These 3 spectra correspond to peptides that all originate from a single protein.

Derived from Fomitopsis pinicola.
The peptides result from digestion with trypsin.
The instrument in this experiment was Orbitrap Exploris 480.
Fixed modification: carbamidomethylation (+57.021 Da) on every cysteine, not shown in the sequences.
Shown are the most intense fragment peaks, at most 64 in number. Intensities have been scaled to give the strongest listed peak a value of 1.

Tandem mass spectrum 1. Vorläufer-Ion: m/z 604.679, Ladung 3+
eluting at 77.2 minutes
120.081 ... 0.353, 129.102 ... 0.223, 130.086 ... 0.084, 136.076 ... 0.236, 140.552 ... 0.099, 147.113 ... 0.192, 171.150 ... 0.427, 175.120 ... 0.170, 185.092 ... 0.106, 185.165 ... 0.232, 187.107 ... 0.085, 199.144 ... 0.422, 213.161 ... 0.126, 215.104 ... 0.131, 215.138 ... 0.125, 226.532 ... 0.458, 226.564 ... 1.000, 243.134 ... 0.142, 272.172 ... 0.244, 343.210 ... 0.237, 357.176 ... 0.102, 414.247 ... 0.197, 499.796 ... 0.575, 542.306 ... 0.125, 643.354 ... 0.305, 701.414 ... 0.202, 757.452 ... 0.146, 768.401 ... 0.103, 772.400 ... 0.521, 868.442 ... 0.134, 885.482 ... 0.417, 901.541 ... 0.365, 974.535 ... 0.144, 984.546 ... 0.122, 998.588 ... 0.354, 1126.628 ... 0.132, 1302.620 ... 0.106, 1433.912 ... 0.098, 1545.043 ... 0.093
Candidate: VVITSSVAAVLETQAAPR (confidence 99%)
Assigned peaks: 175.120 y1, 272.172 y2, 343.210 y3, 414.247 y4, 542.306 y5, 643.354 y6, 772.400 y7, 885.482 y8, 984.546 y9, 1126.628 y11, 199.144 b2, 757.452 b8, 171.150 a2

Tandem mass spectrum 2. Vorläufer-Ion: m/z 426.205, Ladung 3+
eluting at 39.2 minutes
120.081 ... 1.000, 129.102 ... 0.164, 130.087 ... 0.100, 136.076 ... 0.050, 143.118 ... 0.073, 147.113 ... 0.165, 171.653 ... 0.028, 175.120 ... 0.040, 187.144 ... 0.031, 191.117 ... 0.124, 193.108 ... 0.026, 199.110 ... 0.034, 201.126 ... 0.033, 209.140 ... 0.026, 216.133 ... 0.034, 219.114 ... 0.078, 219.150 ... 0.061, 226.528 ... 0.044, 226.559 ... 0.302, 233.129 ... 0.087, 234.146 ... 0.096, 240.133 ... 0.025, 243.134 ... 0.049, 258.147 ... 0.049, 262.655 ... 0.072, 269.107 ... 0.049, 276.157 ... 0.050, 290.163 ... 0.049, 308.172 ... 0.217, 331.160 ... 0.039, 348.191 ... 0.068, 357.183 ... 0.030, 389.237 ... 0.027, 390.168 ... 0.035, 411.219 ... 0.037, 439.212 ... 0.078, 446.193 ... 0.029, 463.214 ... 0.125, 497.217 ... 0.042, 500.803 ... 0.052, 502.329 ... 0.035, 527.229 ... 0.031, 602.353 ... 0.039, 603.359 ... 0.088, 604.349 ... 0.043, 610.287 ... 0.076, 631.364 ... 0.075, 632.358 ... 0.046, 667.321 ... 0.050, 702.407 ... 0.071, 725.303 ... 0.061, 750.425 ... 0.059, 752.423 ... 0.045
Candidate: AVHMLDFDNSK (confidence 99%)
Assigned peaks: 147.113 y1, 234.146 y2, 348.191 y3, 463.214 y4, 610.287 y5, 725.303 y6, 308.172 b3, 439.212 b4, 667.321 b6, 129.102 y1-H2O, 130.087 y1-NH3, 216.133 y2-H2O, 331.160 y3-NH3, 446.193 y4-NH3, 290.163 b3-H2O, 143.118 a2, 411.219 a4, 269.107 internal HM, 497.217 internal HMLD, 120.081 F immonium

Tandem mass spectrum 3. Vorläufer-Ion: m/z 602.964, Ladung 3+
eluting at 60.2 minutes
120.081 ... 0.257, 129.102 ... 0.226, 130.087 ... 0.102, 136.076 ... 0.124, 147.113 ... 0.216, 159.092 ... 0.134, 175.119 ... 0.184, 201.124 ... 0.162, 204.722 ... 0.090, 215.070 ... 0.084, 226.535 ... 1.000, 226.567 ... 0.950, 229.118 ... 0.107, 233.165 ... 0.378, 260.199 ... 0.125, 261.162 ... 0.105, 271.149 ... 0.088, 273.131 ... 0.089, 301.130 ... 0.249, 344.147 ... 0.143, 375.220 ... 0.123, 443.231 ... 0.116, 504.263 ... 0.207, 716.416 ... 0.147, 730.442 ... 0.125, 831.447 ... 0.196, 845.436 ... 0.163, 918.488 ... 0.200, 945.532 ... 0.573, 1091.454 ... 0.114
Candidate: YHGISETTSDIVEDLK (confidence 99%)
Assigned peaks: 147.113 y1, 260.199 y2, 375.220 y3, 504.263 y4, 716.416 y6, 831.447 y7, 918.488 y8, 301.130 b2, 1091.454 b10, 129.102 y1-H2O, 130.087 y1-NH3, 273.131 a2, 344.147 internal VED, 136.076 Y immonium

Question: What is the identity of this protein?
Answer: NAD-binding protein (FOMPIDRAFT_117227, S8FC51, Fomitopsis schrenkii).

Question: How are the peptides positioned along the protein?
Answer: VVITSSVAAVLETQAAPR (123-140), AVHMLDFDNSK (303-313), YHGISETTSDIVEDLK (322-337).

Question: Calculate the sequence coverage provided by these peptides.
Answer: The coverage comes to 45 of 342 residues, or 13%.